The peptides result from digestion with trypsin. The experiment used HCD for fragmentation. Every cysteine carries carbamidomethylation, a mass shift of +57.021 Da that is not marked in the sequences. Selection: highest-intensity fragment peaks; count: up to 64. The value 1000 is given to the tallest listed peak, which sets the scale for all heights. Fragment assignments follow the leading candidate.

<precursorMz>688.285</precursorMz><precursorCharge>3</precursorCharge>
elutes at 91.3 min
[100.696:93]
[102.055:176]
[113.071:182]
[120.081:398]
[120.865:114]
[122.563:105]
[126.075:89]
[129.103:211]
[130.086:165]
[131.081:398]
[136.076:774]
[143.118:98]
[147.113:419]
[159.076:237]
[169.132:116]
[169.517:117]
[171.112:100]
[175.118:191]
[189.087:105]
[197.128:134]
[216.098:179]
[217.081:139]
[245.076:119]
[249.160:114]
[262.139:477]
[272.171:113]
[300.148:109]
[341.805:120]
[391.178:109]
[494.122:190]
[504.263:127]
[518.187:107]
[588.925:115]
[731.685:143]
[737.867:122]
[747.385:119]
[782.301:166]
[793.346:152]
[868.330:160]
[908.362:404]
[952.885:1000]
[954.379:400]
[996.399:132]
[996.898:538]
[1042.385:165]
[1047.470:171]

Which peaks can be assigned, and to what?
102.055 -> Imm-E | 129.103 -> y1-H2O | 130.086 -> y1-NH3 | 131.081 -> a2 | 147.113 -> y1 | 159.076 -> b2 | 216.098 -> b3 | 262.139 -> y2 | 391.178 -> y3 | 504.263 -> y4 | 518.187 -> int. CEDI | 793.346 -> y6 | 908.362 -> y7 | 952.885 -> y16^2+ | 996.399 -> y17^2+ | 1042.385 -> b10

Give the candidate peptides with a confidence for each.
- ASGLGDHCEDIN(+0.98)ECLEDK (near certain, 99%)

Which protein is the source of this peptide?
Latent-transforming growth factor beta-binding protein 1 (LTBP1, Q14766), residues 1152 to 1169.

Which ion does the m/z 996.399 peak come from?
mz=996.399; ion=y17^2+; description=the last 17 residues (SGLGDHCEDINECLEDK), charge 2+

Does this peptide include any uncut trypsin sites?
There are none.

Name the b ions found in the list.
b2, b3 and b10.